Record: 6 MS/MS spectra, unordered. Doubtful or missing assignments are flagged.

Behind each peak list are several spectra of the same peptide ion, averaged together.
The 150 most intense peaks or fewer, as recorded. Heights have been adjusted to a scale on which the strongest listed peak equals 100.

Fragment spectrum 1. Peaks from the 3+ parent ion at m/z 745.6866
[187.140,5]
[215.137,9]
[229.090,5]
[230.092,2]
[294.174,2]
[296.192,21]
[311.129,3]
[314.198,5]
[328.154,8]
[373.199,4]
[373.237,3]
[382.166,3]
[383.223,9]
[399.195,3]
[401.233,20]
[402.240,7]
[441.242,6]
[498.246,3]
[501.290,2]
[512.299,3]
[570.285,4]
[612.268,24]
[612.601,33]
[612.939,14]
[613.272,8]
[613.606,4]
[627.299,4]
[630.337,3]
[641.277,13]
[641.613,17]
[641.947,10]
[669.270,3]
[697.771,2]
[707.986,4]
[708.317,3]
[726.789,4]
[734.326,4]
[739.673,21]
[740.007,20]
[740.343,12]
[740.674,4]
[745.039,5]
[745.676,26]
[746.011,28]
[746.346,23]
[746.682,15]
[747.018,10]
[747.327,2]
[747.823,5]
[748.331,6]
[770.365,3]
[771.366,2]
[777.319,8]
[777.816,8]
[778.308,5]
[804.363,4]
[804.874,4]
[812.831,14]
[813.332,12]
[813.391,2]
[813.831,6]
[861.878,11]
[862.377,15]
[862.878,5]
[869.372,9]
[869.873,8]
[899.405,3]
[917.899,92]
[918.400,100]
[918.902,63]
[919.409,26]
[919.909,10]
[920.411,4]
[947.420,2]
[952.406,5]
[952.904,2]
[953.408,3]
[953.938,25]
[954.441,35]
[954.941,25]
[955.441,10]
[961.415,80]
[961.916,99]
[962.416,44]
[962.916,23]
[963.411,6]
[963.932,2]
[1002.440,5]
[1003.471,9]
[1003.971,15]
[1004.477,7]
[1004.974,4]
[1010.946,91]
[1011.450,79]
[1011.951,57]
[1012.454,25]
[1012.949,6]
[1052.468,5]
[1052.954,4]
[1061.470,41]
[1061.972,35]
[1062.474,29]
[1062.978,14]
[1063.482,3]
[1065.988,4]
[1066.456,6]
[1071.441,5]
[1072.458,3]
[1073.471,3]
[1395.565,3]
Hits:
1) ITVSPLATDEHGDEAEEFFK, 99%
Modifications: none | Molecular formula: C99H147N23O36
Peak annotations: 187.14 -> a2, 215.14 -> b2, 294.17 -> y2, 296.19 -> b3-H2O, 314.20 -> b3, 373.24 -> a4, 383.22 -> b4-H2O, 401.23 -> b4, 402.24 -> b4 iso1, 441.24 -> y3, 498.25 -> internal PLATD, 570.29 -> y4, 627.30 -> internal PLATDE, 641.28 -> y17^3, 641.61 -> y17^3 iso1, 641.95 -> y17^3 iso2, 669.27 -> y11^2, 707.99 -> y19^3, 708.32 -> y19^3 iso1, 726.79 -> y12^2, 739.67 -> p-H2O^3, 740.01 -> p-H2O^3 iso1, 740.34 -> p-H2O^3 iso2, 740.67 -> p-H2O^3 iso3, 745.68 -> p^3, 746.01 -> p^3 iso1, 746.35 -> p^3 iso2, 746.68 -> p^3 iso3, 770.37 -> y6, 771.37 -> y6 iso1, 777.32 -> y13^2, 777.82 -> y13^2 iso1, 778.31 -> y13^2 iso2, 812.83 -> y14^2, 813.33 -> y14^2 iso1, 813.83 -> y14^2 iso2, 869.37 -> y15^2, 869.87 -> y15^2 iso1, 899.41 -> y7, 917.90 -> y16^2, 918.40 -> y16^2 iso1, 918.90 -> y16^2 iso2, 919.41 -> y16^2 iso3, 952.41 -> y17-H2O^2, 952.90 -> y17-H2O^2 iso1, 953.41 -> y17-H2O^2 iso2, 961.42 -> y17^2, 961.92 -> y17^2 iso1, 962.42 -> y17^2 iso2, 962.92 -> y17^2 iso3, 1002.44 -> y18-NH3^2, 1010.95 -> y18^2, 1011.45 -> y18^2 iso1, 1011.95 -> y18^2 iso2, 1012.45 -> y18^2 iso3, 1052.47 -> y19-H2O^2, 1052.95 -> y19-NH3^2, 1061.47 -> y19^2, 1061.97 -> y19^2 iso1, 1062.47 -> y19^2 iso2, 1062.98 -> y19^2 iso3, 1071.44 -> y9, 1072.46 -> y9 iso1, 1073.47 -> y9 iso2

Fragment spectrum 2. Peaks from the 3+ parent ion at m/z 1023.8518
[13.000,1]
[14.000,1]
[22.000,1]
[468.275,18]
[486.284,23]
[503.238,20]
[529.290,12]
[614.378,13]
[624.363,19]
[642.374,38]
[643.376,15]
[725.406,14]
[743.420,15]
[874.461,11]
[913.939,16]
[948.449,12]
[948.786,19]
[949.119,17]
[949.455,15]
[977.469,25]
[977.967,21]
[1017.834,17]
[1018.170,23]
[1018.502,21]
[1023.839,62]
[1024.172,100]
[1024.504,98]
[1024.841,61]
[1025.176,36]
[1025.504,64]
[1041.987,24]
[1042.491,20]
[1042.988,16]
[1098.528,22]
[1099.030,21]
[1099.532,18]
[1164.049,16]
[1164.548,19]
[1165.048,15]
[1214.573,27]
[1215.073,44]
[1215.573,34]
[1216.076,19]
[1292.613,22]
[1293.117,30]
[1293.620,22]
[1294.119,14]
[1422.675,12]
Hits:
1) ILTSAGVTMIEGAGSLVDAHTVEVSQPDGSK, 60%
2) none of these, 40%
Peak annotations: 468.28 -> b5-H2O, 486.28 -> b5, 503.24 -> y5, 614.38 -> a7, 624.36 -> b7-H2O, 642.37 -> b7, 643.38 -> b7 iso1, 725.41 -> b8-H2O, 743.42 -> b8, 874.46 -> b9, 948.45 -> y29^3, 948.79 -> y29^3 iso1, 949.12 -> y29^3 iso2, 949.46 -> y29^3 iso3, 977.47 -> y20^2, 977.97 -> y20^2 iso1, 1017.83 -> p-H2O^3, 1018.17 -> p-H2O^3 iso1, 1018.50 -> p-H2O^3 iso2, 1023.84 -> p^3, 1024.17 -> p^3 iso1, 1024.50 -> p^3 iso2, 1024.84 -> p^3 iso3, 1041.99 -> y21^2, 1042.49 -> y21^2 iso1, 1042.99 -> y21^2 iso2, 1098.53 -> y22^2, 1099.03 -> y22^2 iso1, 1099.53 -> y22^2 iso2, 1164.05 -> y23^2, 1164.55 -> y23^2 iso1, 1165.05 -> y23^2 iso2, 1214.57 -> y24^2, 1215.07 -> y24^2 iso1, 1215.57 -> y24^2 iso2, 1216.08 -> y24^2 iso3, 1292.61 -> y26^2, 1293.12 -> y26^2 iso1, 1293.62 -> y26^2 iso2, 1294.12 -> y26^2 iso3

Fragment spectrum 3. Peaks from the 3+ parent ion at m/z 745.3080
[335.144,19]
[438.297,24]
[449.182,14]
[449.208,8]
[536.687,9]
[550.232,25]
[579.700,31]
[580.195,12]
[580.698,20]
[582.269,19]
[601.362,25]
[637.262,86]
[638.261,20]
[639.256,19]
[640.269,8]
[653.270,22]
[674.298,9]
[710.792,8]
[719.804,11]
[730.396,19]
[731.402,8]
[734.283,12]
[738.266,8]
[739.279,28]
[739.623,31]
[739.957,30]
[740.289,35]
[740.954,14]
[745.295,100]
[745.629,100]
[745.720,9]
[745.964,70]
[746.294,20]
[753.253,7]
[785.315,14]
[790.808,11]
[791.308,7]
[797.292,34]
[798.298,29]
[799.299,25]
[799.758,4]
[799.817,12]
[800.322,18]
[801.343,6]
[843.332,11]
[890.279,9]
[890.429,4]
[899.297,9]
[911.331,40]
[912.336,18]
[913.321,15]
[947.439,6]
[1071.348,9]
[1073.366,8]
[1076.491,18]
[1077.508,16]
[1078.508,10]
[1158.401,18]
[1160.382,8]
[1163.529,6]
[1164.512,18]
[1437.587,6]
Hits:
1) KPIVYEC(cam)GESC(cam)NC(cam)STNC(cam)R, 99%
Modifications: carbamidomethylation on C7, carbamidomethylation on C11, carbamidomethylation on C13 and carbamidomethylation on C17 | Molecular formula: C87H140N28O33S4
Peak annotations: 335.14 -> y2, 438.30 -> b4, 449.18 -> y3, 550.23 -> y4, 579.70 -> y9^2, 580.20 -> y9^2 iso1, 582.27 -> b10^2, 601.36 -> b5, 637.26 -> y5, 638.26 -> y5 iso1, 653.27 -> b11-H2O^2, 710.79 -> b12-NH3^2, 730.40 -> b6, 731.40 -> b6 iso1, 739.62 -> p-NH3^3, 739.96 -> p-NH3^3 iso1, 740.29 -> p-NH3^3 iso2, 745.30 -> p^3, 745.63 -> p^3 iso1, 745.96 -> p^3 iso2, 746.29 -> p^3 iso3, 790.81 -> b13-NH3^2, 791.31 -> b13-NH3^2 iso1, 797.29 -> y6, 798.30 -> y6 iso1, 799.30 -> y6 iso2, 890.28 -> y14-NH3^2, 890.43 -> b7, 911.33 -> y7, 912.34 -> y7 iso1, 947.44 -> b8, 1071.35 -> y8, 1076.49 -> b9, 1077.51 -> b9 iso1, 1078.51 -> b9 iso2, 1158.40 -> y9, 1163.53 -> b10, 1437.59 -> b12

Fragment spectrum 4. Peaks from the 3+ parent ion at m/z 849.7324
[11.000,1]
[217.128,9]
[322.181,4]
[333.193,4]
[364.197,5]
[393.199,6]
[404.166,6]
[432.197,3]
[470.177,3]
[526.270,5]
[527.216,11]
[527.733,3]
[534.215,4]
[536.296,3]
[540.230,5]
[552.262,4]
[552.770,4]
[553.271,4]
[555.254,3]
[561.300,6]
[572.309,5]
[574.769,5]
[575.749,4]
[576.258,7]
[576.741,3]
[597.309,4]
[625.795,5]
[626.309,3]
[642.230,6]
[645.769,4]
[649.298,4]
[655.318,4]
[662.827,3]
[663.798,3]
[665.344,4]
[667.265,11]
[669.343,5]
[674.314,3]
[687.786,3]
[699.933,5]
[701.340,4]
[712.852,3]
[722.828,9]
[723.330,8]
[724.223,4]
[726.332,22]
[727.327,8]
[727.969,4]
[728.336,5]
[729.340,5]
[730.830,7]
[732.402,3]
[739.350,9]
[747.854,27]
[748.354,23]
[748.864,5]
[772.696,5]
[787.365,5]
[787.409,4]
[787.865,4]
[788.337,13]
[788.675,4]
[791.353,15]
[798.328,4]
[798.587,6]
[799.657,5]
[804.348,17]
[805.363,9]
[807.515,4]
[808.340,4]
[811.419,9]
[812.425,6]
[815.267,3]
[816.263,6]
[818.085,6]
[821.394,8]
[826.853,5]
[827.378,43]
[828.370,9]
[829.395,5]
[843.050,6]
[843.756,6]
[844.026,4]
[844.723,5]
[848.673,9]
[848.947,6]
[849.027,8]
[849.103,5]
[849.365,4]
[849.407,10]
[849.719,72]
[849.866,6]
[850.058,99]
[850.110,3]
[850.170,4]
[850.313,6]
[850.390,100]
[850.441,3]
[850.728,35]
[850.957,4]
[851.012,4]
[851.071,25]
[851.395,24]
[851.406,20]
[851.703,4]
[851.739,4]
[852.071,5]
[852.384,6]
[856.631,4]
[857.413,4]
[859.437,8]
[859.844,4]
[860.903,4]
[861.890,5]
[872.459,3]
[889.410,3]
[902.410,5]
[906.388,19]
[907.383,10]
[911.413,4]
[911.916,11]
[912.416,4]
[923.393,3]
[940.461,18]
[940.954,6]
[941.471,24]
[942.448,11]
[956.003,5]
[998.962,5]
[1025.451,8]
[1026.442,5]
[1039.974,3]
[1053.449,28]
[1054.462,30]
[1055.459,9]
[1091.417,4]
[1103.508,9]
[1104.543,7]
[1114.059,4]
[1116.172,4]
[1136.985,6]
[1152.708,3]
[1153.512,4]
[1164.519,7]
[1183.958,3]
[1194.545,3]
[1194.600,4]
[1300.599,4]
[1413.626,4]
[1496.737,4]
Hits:
1) LAHDDDPAAFPFFYITPSEHEK, 99%
Modifications: none | Molecular formula: C119H163N27O36
Peak annotations: 322.18 -> b3, 527.22 -> b10^2, 534.22 -> b5-H2O, 552.26 -> y9^2, 552.77 -> y9^2 iso1, 553.27 -> y9^2 iso2, 555.25 -> internal PFFY, 575.75 -> b11^2, 625.80 -> y10^2, 649.30 -> b12^2, 667.27 -> b6, 722.83 -> b13^2, 723.33 -> b13^2 iso1, 726.33 -> y6, 727.33 -> y6 iso1, 728.34 -> y6 iso2, 729.34 -> y6 iso3, 739.35 -> y12-NH3^2, 747.85 -> y12^2, 748.35 -> y12^2 iso1, 748.86 -> y12^2 iso2, 788.34 -> y20^3, 788.68 -> y20^3 iso1, 804.35 -> b14^2, 821.39 -> y13^2, 827.38 -> y7, 828.37 -> y7 iso1, 844.03 -> p-NH3^3, 849.72 -> p^3, 850.06 -> p^3 iso1, 860.90 -> b15^2, 902.41 -> b16-H2O^2, 906.39 -> b9, 907.38 -> b9 iso1, 911.41 -> b16^2, 940.46 -> y8, 1025.45 -> a10, 1026.44 -> a10 iso1, 1053.45 -> b10, 1054.46 -> b10 iso1, 1055.46 -> b10 iso2, 1103.51 -> y9

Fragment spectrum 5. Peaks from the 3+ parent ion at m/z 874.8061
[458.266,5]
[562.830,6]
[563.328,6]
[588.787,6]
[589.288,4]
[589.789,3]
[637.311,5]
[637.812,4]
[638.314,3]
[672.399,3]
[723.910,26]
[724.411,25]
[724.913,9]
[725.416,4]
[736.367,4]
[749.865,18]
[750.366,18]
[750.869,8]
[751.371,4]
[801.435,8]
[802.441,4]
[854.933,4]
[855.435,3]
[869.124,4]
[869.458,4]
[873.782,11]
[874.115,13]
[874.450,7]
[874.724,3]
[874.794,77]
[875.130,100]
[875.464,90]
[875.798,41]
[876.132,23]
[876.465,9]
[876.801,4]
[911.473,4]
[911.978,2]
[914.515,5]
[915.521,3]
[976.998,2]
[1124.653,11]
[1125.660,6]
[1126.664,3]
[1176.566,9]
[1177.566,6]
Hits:
1) LDVAFTHHSPAPPQPLLETLPSVR, 90%
Modifications: none | Molecular formula: C120H188N32O34
Peak annotations: 458.27 -> y4, 562.83 -> y10^2, 563.33 -> y10^2 iso1, 588.79 -> b11^2, 589.29 -> b11^2 iso1, 589.79 -> b11^2 iso2, 637.31 -> b12^2, 637.81 -> b12^2 iso1, 638.31 -> b12^2 iso2, 672.40 -> y6, 723.91 -> y13^2, 724.41 -> y13^2 iso1, 724.91 -> y13^2 iso2, 725.42 -> y13^2 iso3, 749.87 -> b14^2, 750.37 -> b14^2 iso1, 750.87 -> b14^2 iso2, 751.37 -> b14^2 iso3, 801.44 -> y7, 802.44 -> y7 iso1, 854.93 -> b16^2, 855.44 -> b16^2 iso1, 869.12 -> p-NH3^3, 869.46 -> p-NH3^3 iso1, 874.79 -> p^3, 875.13 -> p^3 iso1, 875.46 -> p^3 iso2, 875.80 -> p^3 iso3, 911.47 -> b17^2, 911.98 -> b17^2 iso1, 914.52 -> y8, 915.52 -> y8 iso1, 1124.65 -> y10, 1125.66 -> y10 iso1, 1126.66 -> y10 iso2, 1176.57 -> b11, 1177.57 -> b11 iso1

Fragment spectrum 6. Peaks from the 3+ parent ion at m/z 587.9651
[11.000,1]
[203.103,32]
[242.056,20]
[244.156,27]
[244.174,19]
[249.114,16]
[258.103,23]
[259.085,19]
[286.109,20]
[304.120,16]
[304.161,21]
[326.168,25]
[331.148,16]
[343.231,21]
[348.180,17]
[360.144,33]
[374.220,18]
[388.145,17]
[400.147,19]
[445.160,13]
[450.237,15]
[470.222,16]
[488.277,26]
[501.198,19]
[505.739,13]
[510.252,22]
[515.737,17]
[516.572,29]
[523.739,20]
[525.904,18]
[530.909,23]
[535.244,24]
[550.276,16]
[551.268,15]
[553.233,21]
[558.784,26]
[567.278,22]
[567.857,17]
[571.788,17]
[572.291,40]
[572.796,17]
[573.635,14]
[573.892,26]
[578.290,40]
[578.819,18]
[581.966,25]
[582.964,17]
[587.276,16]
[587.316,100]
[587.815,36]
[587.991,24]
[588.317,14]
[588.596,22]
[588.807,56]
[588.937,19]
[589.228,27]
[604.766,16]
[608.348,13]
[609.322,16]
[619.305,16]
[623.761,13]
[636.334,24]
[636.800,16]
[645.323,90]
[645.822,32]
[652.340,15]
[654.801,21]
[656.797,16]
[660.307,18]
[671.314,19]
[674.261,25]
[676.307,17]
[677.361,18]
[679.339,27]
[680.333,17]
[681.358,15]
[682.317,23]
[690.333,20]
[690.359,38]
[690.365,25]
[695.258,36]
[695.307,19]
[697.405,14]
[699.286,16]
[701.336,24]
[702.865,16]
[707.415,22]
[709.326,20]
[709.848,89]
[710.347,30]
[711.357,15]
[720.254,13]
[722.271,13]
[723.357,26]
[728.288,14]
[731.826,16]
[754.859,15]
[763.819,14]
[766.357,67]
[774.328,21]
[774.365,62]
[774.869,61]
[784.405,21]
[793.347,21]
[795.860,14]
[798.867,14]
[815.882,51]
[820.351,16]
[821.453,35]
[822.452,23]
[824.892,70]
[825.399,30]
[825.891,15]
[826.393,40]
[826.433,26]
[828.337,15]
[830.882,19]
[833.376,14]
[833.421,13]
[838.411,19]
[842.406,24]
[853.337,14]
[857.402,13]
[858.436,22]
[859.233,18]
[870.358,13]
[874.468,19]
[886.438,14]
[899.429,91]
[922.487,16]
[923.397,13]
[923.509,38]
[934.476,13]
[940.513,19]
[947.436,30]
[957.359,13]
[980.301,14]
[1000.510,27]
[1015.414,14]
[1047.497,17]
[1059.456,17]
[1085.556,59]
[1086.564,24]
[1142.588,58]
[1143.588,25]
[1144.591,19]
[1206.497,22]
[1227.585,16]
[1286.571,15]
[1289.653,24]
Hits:
1) ITEEFGYTNVHQVPK, 99%
Modifications: none | Molecular formula: C80H120N20O25
Peak annotations: 244.16 -> y2, 326.17 -> b3-H2O, 343.23 -> y3, 571.79 -> y10^2, 581.97 -> p-H2O^3, 608.35 -> y5, 636.33 -> y11-H2O^2, 636.80 -> y11-NH3^2, 645.32 -> y11^2, 645.82 -> y11^2 iso1, 690.37 -> y6-NH3, 701.34 -> b12-H2O^2, 707.42 -> y6, 709.85 -> y12^2, 710.35 -> y12^2 iso1, 774.37 -> y13^2, 774.87 -> y13^2 iso1, 815.88 -> y14-H2O^2, 821.45 -> y7, 822.45 -> y7 iso1, 824.89 -> y14^2, 825.40 -> y14^2 iso1, 825.89 -> y14^2 iso2, 922.49 -> y8, 923.40 -> b8-H2O, 1085.56 -> y9, 1086.56 -> y9 iso1, 1142.59 -> y10, 1143.59 -> y10 iso1, 1144.59 -> y10 iso2, 1289.65 -> y11

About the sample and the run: Sample species: Zea mays. Fragment ions were generated by CID.